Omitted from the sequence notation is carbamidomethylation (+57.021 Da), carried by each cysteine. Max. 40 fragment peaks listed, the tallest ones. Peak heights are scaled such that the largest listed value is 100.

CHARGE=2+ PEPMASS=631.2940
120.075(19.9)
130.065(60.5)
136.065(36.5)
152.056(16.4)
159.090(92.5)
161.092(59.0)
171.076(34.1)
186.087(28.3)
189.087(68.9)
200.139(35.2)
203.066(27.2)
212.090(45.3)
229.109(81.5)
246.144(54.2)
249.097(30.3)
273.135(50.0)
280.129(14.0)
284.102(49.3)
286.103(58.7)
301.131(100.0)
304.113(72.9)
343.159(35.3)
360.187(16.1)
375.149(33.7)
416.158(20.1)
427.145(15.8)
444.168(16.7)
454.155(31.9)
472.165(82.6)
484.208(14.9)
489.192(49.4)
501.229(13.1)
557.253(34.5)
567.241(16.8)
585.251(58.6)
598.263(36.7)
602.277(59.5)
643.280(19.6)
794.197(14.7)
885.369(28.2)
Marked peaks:
246.144	y2
360.187	y3
189.087	b2
304.113	b3
375.149	b4
489.192	b5
602.277	b6
343.159	y3-NH3
643.280	y5-NH3
171.076	b2-H2O
286.103	b3-H2O
472.165	b5-NH3
585.251	b6-NH3
885.369	b8-NH3
161.092	a2
186.087	internal AN
203.066	internal SD
273.135	internal NW-CO
301.131	internal NW
159.090	imm W
Suggested sequence: TSDANINWNNL
Match probability: 99%
Modifications: none; Formula: C53H80N16O20; Calculated monoisotopic mass: 1260.5735 Da; Error: -0.0 ppm; Intensity explained: 63%; Bond coverage: 7 of 10; Source protein: Serotransferrin (TF, Q29443); Protein positions: 457-467; Measured neutral mass: 1260.573 Da; Termini: one end was not made by the enzyme

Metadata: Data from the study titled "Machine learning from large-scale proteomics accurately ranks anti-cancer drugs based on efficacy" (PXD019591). Sample organism: Homo sapiens. Experimental condition: material: cancer cell line. Proteins were proteolysed with trypsin. Spectrometer: Q Exactive Plus.